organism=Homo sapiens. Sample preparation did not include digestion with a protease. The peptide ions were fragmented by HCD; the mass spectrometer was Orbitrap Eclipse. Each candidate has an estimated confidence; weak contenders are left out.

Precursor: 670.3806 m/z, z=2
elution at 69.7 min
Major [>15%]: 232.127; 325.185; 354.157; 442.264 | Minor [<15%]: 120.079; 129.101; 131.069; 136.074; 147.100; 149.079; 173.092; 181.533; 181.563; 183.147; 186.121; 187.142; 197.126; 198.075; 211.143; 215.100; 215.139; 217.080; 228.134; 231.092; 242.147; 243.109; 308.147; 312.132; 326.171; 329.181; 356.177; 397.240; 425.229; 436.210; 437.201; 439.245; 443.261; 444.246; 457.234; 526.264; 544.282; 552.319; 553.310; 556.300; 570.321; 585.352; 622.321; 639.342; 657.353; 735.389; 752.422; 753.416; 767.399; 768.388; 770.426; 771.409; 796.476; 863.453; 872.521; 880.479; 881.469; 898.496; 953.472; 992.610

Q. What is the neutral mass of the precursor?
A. 1338.747 Da, the result of (m/z minus 1.00728) times 2.

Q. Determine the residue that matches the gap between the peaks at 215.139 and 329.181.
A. The gap comes to 114.042. The residue that fits is asparagine (N), residue mass 114.043.

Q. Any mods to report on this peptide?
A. No reportable modification.

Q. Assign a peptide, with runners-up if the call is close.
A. TINQSLLQPLNV
ID confidence: 99%

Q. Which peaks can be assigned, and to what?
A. y2 = 232.127, y4 = 442.264, y5 = 570.321, b2 = 215.139, b3 = 329.181, b4 = 457.234, b6 = 657.353, b7 = 770.426, b8 = 898.496, y2-NH3 = 215.100, b2-H2O = 197.126, b5-H2O = 526.264, b6-H2O = 639.342, b7-H2O = 752.422, b7-NH3 = 753.416, b8-H2O = 880.479, b8-NH3 = 881.469, a2 = 187.142, internal PLN = 325.185

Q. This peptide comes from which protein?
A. Keratin, type II cytoskeletal 1 (KRT1, P04264), residues 156 to 167 (not unique: other genes encoding it, 1).